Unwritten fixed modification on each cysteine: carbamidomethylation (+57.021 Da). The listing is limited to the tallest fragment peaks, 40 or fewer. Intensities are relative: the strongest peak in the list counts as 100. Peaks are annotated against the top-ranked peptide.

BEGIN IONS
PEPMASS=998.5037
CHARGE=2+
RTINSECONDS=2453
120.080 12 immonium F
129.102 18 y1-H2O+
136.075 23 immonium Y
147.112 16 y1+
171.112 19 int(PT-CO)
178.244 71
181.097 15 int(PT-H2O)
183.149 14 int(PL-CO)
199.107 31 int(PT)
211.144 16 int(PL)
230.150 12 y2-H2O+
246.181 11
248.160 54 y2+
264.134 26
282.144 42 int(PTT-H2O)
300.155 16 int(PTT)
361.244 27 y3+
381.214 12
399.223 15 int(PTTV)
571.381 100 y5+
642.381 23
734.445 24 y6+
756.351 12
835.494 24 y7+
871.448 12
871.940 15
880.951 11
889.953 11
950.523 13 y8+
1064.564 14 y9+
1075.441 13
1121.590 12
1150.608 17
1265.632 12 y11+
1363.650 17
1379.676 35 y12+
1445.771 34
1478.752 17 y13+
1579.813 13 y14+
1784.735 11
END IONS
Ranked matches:
- FAPTTVNNSNN(deam)TYPLITK	0.80
- FAPTTVNN(deam)SNNTYPLITK	0.15
Positional isomers that this scan does not fully resolve.
Precursor neutral mass: 1994.993 Da

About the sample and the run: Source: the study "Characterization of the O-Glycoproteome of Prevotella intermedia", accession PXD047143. The sample was taken from Prevotella intermedia ATCC 25611 = DSM 20706. Recorded for this sample: strain: ATCC 25611. Enzymatic digestion was performed using trypsin. The measurements were made on Orbitrap Fusion Lumos.